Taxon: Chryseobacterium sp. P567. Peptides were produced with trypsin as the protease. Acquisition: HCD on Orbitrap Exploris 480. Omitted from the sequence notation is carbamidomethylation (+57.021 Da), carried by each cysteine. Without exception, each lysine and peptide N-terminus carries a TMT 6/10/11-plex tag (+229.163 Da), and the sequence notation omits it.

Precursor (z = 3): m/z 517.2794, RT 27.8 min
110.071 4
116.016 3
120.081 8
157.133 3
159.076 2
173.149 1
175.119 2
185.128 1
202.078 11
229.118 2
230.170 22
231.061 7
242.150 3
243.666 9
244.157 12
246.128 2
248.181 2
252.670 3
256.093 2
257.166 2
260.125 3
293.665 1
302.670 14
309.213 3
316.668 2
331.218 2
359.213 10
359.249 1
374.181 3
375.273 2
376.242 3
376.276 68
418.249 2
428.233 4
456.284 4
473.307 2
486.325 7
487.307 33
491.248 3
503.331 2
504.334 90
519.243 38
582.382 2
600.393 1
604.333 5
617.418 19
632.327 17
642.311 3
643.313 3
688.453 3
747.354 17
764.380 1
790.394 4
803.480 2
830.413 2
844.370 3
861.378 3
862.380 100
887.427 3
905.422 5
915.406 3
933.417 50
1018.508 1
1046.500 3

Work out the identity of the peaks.
int. AL-CO (157.133); int. AL (185.128); int. ID (229.118); tag ion (230.170); int. DD (231.061); int. LQ (242.150); y2-NH3^2+ (244.157); y2^2+ (252.670); y3^2+ (309.213); a1 (331.218); b1 (359.213); y1-NH3 (359.249); y1 (376.276); y2-H2O (486.325); y2-NH3 (487.307); a2 (491.248); y2 (504.334); b2 (519.243); y3-NH3 (600.393); a3 (604.333); y3 (617.418); b3 (632.327); y4 (688.453); b4 (747.354); y5 (803.480); b5-H2O (844.370); b5 (862.380); a6 (905.422); b6-H2O (915.406); b6 (933.417); a7 (1018.508); b7 (1046.500)

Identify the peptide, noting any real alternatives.
1. ECIDDALQK: 0.99

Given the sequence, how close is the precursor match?
The m/z calculates to 517.2814, so the error is -3.8 ppm.